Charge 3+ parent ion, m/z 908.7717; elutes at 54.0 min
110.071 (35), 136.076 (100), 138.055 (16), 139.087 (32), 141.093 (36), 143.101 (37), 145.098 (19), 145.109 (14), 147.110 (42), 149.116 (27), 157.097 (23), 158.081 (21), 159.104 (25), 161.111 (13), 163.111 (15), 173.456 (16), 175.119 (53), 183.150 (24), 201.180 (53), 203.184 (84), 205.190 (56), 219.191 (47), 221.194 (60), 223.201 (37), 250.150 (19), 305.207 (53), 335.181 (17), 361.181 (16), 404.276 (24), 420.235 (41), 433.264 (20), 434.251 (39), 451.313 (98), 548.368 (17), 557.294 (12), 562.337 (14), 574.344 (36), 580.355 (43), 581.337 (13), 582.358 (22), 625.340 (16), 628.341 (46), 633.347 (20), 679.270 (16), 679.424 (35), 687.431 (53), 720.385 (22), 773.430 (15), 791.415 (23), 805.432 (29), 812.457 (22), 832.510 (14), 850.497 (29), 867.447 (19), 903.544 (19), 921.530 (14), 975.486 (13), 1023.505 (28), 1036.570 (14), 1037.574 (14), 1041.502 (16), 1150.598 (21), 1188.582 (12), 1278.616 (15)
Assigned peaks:
| m/z | ion |
|---|---|
| 433.26 | b1 |
| 451.31 | y1 |
| 582.36 | y2 |
| 633.35 | b3 |
| 720.39 | b4 |
| 812.46 | y4 |
| 867.45 | b5 |
| 1023.51 | b7-H2O |
| 1041.50 | b7 |
| 1188.58 | b8 |
First choice: (+304.21)-QEASFSSFSSSSASSMTEMK(+304.21) [0.90]
Modifications: an iTRAQ 8-plex tag on the N-terminus and an iTRAQ 8-plex tag on K20
Chemical formula: C100[13C]14H182N28[15N]2O42S2
Calculated mass: 2723.2880 Da
Mass error: +1.9 ppm
Bonds covered: 9 of 19
Observed mass: 2723.293 Da
Order not fixed by the main ion series: E2-A3, S9-M16, T17-E18

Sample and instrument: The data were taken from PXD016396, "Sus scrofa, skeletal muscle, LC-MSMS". Biological source: Sus scrofa domesticus. Weaned piglets were fed a control diet (1.31% lysine), a lysine-deficient diet (0.83%), or a lysine-deficient diet followed by rescue with the control level, to test whether satellite cells and the mTORC1 pathway mediate lysine-driven muscle growth. Longissimus dorsi muscle from day 28 was analysed by 8-plex iTRAQ proteomics, with the three diet groups multiplexed in each run. The sample: run type: fraction series; strain: Duroc x Landrace x Large White crossbred; material: longissimus dorsi skeletal muscle; multiplexed diets: control (1.31% lysine), lysine deficiency (0.83% lysine), lysine rescue, pooled reference; fraction: 14. The enzyme used for digestion was trypsin. Recorded with HCD fragmentation (instrument: Orbitrap Fusion).